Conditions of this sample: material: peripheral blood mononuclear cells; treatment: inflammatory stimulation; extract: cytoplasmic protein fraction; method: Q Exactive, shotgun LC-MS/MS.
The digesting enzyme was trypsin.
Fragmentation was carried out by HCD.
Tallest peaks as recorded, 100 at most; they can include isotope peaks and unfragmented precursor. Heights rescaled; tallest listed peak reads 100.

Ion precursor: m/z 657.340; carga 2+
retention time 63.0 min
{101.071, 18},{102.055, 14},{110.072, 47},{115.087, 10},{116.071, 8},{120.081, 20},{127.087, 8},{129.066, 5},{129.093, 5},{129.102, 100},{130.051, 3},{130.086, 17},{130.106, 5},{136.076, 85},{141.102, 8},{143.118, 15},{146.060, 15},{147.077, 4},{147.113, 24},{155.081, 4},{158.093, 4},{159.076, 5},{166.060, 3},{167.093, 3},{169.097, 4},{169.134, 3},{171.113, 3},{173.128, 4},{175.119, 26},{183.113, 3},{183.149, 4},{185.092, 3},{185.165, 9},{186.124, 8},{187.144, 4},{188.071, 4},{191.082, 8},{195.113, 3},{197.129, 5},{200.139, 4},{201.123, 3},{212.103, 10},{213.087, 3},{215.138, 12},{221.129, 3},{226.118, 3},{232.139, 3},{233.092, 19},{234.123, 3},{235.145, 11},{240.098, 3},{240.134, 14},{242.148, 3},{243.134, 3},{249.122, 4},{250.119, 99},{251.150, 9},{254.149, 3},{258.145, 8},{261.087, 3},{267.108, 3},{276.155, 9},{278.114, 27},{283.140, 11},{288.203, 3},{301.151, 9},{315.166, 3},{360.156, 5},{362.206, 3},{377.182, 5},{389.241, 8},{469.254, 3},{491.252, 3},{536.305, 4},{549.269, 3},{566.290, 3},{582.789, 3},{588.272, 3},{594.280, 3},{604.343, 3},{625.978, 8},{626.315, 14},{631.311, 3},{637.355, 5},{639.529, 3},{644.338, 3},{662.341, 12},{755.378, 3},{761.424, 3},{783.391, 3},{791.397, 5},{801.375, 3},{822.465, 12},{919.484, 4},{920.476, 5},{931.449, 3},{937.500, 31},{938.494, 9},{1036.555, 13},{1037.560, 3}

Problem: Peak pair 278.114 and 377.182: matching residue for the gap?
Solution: The separation is 99.068, consistent with valine (V) at residue mass 99.068.

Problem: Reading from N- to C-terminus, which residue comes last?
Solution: K = lysine.

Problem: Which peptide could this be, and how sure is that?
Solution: NYVN[Deamidated]GKTFLEK, high

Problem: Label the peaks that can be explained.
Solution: 129.10 (y1-H2O), 250.12 (a2), 136.08 (imm(Y)), 937.50 (y8), 278.11 (b2), 147.11 (y1), 120.08 (imm(F)), 130.09 (y1-NH3), 102.06 (imm(E)), 1036.56 (y9), 822.47 (y7), 301.15 (internal-N[Deamidated]GK), 276.16 (y2), 258.15 (y2-H2O), 389.24 (y3), 920.48 (y8-NH3), 360.16 (b3-NH3), 377.18 (b3), 637.36 (y5), 130.11 (y1-H2O 13C), 536.31 (y4), 919.48 (y8-H2O), 362.21 (internal-TFL), 1037.56 (y9 13C), 469.25 (y8++), 491.25 (internal-TFLE), 261.09 (b2-NH3)

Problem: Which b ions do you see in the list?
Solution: b2 and b3.

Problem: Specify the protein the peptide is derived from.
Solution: Proteasome subunit alpha type-2 (PSMA2, P25787), residues 166 to 176.

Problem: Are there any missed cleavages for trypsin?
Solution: 1 in total, after K6.

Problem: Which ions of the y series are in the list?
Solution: y1, y2, y3, y4, y5, y7, y8 and y9.